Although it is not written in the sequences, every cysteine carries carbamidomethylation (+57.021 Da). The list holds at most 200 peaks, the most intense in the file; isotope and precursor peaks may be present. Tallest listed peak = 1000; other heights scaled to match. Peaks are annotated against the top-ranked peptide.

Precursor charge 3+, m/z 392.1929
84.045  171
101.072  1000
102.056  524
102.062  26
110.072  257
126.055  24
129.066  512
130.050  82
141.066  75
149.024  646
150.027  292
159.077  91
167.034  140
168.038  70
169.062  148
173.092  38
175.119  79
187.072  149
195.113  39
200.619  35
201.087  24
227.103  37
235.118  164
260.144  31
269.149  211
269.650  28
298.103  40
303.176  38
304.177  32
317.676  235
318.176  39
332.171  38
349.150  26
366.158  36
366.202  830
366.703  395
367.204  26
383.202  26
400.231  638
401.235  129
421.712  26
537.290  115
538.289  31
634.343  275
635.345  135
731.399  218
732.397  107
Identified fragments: 175.119 = y1+ +R | 303.176 = y3+ +GA | 400.231 = y4+ +P | 200.619 = y4++ | 537.290 = y5+ +H | 269.149 = y5++ | 634.343 = y6+ +P | 317.676 = y6++ | 731.399 = y7+ +P | 366.202 = y7++ | 129.066 = b2+ +GA | 383.202 = y4-NH3+ | 101.072 = a2+ | 159.077 = internal EG-CO | 169.062 = internal EG-H2O | 173.092 = internal AE-CO | 187.072 = internal EG | 195.113 = internal PP | 201.087 = internal AE | 227.103 = internal EP | 235.118 = internal PH | 332.171 = internal PPH | 84.045 = imm. E-H2O | 102.056 = imm. E | 110.072 = imm. H | 269.650 = y5++ isotope | 318.176 = y6++ isotope | 366.703 = y7++ isotope | 367.204 = y7++ 2nd isotope | 401.235 = y4+ isotope | 538.289 = y5+ isotope | 635.345 = y6+ isotope | 732.397 = y7+ isotope
Candidate sequences:
1) GAEGEPPHPGAR, 99%
Modifications: none | Formula: C49H75N17O17 | Backbone bonds with an ion: 7 of 11 | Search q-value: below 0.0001 | Source protein: Uncharacterized protein (Pden_1982, A1B3I0) | Protein positions: 74-85 | Protein's organism: Paracoccus denitrificans | Neutral mass: 1173.557 Da

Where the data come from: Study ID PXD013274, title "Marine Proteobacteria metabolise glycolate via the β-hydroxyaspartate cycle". The sample derives from Paracoccus denitrificans PD1222. Experimental condition: strain: PD1222; material: cells; time: mid-exponential phase; extract: SDS lysate, tryptic peptides (SP3). Enzyme: trypsin. Source instrument: Q Exactive.